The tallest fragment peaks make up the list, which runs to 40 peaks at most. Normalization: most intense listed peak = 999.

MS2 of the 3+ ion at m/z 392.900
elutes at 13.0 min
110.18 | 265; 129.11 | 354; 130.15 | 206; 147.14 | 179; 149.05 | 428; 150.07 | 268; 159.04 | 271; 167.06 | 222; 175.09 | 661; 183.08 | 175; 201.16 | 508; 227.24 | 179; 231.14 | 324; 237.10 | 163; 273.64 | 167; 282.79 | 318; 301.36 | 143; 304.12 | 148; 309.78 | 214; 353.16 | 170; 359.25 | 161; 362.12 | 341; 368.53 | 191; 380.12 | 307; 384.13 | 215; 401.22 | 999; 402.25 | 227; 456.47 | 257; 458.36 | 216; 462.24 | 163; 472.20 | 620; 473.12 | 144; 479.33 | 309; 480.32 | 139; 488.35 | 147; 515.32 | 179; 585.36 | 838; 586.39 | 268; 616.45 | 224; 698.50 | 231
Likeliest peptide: NKHVLLAPER, confident, 99%
Modifications: none
Molecular formula: C52H89N17O14
Observed mass: 1175.678 Da
Peak annotations: 401.22: y3, 585.36: y5, 175.09: y1, 472.20: y4, 201.16: y3 2+, 479.33: b4, 380.12: b3, 586.39: y5 M+1, 110.18: Imm-H, 698.50: y6, 402.25: y3 M+1, 353.16: b6 2+, 462.24: b4-NH3, 304.12: y2, 473.12: y4 M+1

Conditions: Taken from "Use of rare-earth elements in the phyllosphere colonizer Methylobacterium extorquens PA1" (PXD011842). Taxonomy: Methylorubrum extorquens PA1. Recorded for this sample: strain: PA1; material: bacterial cells. Proteins were subjected to digestion with trypsin. The mass spectrometer used was Orbitrap Fusion, with HCD as the fragmentation method. The fragment scans are low resolution (about ±0.5 m/z).